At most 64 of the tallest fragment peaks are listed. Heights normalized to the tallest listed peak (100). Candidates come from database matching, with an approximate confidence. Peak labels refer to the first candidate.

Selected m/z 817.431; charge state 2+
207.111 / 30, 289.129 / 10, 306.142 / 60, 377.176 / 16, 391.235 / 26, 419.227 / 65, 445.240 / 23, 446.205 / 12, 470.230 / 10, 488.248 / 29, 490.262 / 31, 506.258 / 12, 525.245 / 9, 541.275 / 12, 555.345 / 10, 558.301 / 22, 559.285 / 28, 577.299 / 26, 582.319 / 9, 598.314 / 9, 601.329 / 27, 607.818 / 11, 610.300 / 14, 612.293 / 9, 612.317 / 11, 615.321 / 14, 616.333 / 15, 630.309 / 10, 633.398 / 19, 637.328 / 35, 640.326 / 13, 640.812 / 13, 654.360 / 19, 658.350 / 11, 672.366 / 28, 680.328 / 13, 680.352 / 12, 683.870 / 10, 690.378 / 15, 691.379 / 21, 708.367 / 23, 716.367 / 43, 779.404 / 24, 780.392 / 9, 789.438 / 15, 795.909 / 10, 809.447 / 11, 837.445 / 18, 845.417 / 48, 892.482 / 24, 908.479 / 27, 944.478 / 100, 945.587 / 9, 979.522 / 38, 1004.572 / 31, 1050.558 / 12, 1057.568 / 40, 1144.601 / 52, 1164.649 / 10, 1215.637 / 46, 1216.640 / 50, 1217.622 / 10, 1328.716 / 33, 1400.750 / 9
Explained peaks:
m/z 558.30: y5
m/z 615.32: y6
m/z 716.37: y7
m/z 845.42: y8
m/z 944.48: y9
m/z 1057.57: y10
m/z 1144.60: y11
m/z 1215.64: y12
m/z 1328.72: y13
m/z 306.14: b3
m/z 419.23: b4
m/z 490.26: b5
m/z 577.30: b6
m/z 690.38: b7
m/z 789.44: b8
m/z 691.38: y14-H2O^2+
m/z 559.29: b6-H2O
m/z 672.37: b7-H2O
m/z 598.31: b12-H2O^2+
m/z 207.11: a2
m/z 391.24: a4
m/z 1216.64: y12 isotope
Proposed peptides:
* SFAIASLVETGHLAAF: near certain, 99%
Modifications: none
Molecular formula: C76H116N18O22
Calculated monoisotopic mass: 1632.8512 Da
Bond coverage: 9 of 15
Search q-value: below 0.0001
Taxon: Homo sapiens
Measured neutral mass: 1632.847 Da

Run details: The material is from Homo sapiens. Recorded for this sample: material: esophagogastric junction tissue. The digest was prepared with trypsin. Acquired on autoflex.